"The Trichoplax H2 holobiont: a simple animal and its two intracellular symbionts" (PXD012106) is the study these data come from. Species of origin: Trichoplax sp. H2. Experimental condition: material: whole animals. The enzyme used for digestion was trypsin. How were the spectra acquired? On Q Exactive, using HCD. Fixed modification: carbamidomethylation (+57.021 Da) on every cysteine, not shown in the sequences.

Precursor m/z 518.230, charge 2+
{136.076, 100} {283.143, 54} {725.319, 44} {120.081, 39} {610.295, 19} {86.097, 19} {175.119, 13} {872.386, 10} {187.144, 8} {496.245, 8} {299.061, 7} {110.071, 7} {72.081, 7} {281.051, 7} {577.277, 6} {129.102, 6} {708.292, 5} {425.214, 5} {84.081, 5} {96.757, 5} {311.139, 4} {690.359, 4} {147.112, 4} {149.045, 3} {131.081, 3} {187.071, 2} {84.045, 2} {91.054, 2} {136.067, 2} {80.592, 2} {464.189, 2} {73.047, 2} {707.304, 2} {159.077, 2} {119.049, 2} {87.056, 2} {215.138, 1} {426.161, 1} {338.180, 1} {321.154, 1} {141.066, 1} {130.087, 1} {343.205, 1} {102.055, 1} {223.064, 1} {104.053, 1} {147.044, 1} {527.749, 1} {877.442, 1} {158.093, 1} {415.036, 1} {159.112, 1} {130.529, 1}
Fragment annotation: 175.119 [y1], 338.180 [y2], 425.214 [y3], 496.245 [y4], 610.295 [y5], 725.319 [y6], 872.386 [y7], 311.139 [b2], 426.161 [b3], 158.093 [y1-NH3], 321.154 [y2-NH3], 707.304 [y6-H2O], 708.292 [y6-NH3], 283.143 [a2], 131.081 [AS-CO internal], 141.066 [AS-H2O internal], 159.077 [AS internal], 87.056 [imm(N)], 120.081 [imm(F)], 136.076 [imm(Y)]
Likeliest peptide: YFDNASYR 0.99
Chemical formula: C47H62N12O15
Monoisotopic mass: 1034.4458 Da
Backbone bonds with an ion: 7 of 7
Residues whose order the peaks leave open: none